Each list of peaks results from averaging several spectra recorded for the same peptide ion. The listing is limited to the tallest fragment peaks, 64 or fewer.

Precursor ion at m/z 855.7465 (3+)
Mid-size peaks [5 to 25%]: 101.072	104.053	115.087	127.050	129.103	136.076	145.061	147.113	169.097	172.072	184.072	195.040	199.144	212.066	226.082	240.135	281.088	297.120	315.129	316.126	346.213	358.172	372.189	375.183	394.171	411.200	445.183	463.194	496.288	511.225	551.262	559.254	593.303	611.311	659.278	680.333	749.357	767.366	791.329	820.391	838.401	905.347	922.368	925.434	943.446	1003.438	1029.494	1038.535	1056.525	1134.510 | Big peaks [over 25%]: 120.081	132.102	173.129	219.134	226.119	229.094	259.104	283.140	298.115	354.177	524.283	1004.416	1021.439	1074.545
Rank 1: NNSFGGVDMVISGNVPQGAGLSSSASL
ID confidence: strong, 90%
Calculated mass: 2564.2177 Da
Intensity explained: 70%
Backbone bonds with an ion: 11 of 26
Source protein: Galactokinase (galK, P0A6T3)
Taxon: Escherichia coli
Interpreted peaks:
Imm-Q	101.072
Imm-M	104.053
Imm-F	120.081
internal SG-H2O	127.050
y1	132.102
internal SG	145.061
internal GN	172.072
b2-NH3	212.066
y2	219.134
internal PQ	226.119
b2	229.094
internal SGN	259.104
internal PQG	283.140
b3-H2O	298.115
b3	316.126
internal PQGA	354.177
internal SGNV	358.172
internal ISGN	372.189
internal LSSS	375.183
internal PQGAG	411.200
b4-H2O	445.183
b4	463.194
internal PQGAGL	524.283
y6	551.262
b7-NH3	659.278
b8	791.329
b9-NH3	905.347
b9	922.368
b10-H2O	1003.438
b10-NH3	1004.416
b10	1021.439
y12-H2O	1056.525
y12	1074.545
b11	1134.510

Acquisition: Source organism: Escherichia coli. Fragmentation technique: HCD.